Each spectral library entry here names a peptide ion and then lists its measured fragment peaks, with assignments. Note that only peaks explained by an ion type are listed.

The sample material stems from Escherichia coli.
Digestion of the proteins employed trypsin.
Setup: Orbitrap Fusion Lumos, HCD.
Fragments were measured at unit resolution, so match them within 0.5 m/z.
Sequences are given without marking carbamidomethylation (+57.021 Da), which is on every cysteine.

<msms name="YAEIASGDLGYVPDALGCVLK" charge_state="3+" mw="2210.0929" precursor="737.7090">
<mz>136.36 147.37 235.33 260.39 364.35 477.53 486.83 489.47 501.40 519.44 548.45 576.47 577.47 689.51 760.52 761.56 807.49 875.56 876.56 972.64 973.60 977.49</mz>
<height>100 20 30 18 21 12 35 11 13 11 11 30 14 17 32 16 17 27 14 97 53 18</height>
<ann>"imm(Y)" "y_1" "b_2" "y_2" "b_3" "b_4" "y_9^2" "b_10^2" "y_4-H2O" "y_4" "b_5" "y_5" "y_5+i" "y_6" "y_7" "y_7+i" "b_8" "y_8" "y_8+i" "y_9" "y_9+i" "b_10"</ann>
</msms>
How sure: 0.99

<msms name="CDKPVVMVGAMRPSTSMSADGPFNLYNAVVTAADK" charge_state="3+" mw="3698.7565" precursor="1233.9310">
<mz>129.05 133.10 147.15 244.15 248.17 258.10 262.07 276.19 333.24 404.21 501.26 505.33 506.29 526.30 583.30 600.29 604.38 605.37 671.45 703.49 774.54 830.51 883.85 888.47 1000.06 1051.62 1089.97</mz>
<height>100 14 11 20 8 9 26 30 23 42 7 43 9 7 9 8 25 9 7 11 9 8 9 8 10 12 22</height>
<ann>"y_1-H2O" "a_1" "y_1" "y_2-H2O" "a_2" "b_2-H2O" "y_2" "b_2" "y_3" "y_4 or b_3" "b_4" "y_5" "y_5+i" "y_10^2" "b_5-NH3" "b_5" "y_6" "y_6+i" "a_6" "y_7" "y_8" "b_7" "y_17^2 or b_25^3" "y_9" "b_28^3" "y_10" "b_21^2"</ann>
</msms>
How sure: 0.95

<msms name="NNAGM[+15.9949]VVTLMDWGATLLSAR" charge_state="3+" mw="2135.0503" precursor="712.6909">
<mz>159.13 175.20 201.17 229.17 300.23 333.30 339.22 357.16 446.34 486.24 504.21 559.39 603.27 660.47 685.33 694.33 731.43 788.51 974.60 975.51 1089.59 1090.66</mz>
<height>85 32 22 24 22 28 19 16 40 17 17 31 18 56 23 20 37 100 33 19 30 18</height>
<ann>"imm(W)" "y_1" "a_2" "b_2" "b_3" "y_3" "b_4-H2O" "b_4" "y_4" "b_5-H2O" "b_5" "y_5" "b_6" "y_6" "b_7-NH3" "b_13-H2O^2" "y_7" "y_8" "y_9" "y_9+i" "y_10" "y_10+i"</ann>
</msms>
How sure: 0.98